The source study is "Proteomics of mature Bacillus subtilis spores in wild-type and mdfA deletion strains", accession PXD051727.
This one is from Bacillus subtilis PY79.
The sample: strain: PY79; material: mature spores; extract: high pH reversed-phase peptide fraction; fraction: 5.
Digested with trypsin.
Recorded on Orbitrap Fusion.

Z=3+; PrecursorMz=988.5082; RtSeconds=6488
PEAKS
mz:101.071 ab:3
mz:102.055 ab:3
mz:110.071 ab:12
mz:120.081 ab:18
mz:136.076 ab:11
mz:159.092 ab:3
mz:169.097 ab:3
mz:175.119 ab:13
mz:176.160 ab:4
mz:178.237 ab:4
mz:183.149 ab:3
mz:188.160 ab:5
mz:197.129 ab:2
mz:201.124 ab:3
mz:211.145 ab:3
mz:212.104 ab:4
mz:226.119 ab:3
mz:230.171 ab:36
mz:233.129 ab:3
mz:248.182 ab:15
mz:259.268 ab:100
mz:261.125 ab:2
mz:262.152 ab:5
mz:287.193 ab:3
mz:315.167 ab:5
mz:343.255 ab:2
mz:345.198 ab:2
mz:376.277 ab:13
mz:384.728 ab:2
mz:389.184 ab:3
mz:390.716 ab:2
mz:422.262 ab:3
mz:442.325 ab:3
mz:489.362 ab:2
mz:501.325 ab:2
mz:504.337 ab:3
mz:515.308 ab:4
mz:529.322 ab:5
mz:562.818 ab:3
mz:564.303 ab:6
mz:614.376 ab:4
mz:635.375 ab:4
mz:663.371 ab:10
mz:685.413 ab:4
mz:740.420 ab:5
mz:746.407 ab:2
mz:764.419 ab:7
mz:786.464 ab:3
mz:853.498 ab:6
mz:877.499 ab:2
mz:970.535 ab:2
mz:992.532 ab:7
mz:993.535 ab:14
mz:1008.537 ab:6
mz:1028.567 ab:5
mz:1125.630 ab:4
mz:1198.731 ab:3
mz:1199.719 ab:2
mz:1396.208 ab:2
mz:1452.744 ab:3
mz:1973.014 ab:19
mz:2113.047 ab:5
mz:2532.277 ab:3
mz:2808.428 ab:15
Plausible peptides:
#1 [TMT6plex]-GYGGVTIDFEQVSAADRDLFTGFLR (fairly high)
Modified residues: a TMT 6/10/11-plex tag on the N-terminus
Molecular formula: C131[13C]4H204N33[15N]O41
Calculated mass: 2962.5028 Da
Explained intensity: 32%
Bond coverage: 10 of 24
From protein: Putative sporulation-specific glycosylase YdhD (ydhD, O05495)
Fragment ions:
101.071 immonium Q
102.055 immonium E
120.081 immonium F
136.076 immonium Y
175.119 y1
230.171 whole tag
287.193 b1
315.167 int. QVS
422.262 a2
562.818 y9(2+)
564.303 b4
635.375 a5
663.371 b5
740.420 y6
746.407 b6-H2O
764.419 b6
853.498 y7
877.499 b7
992.532 b8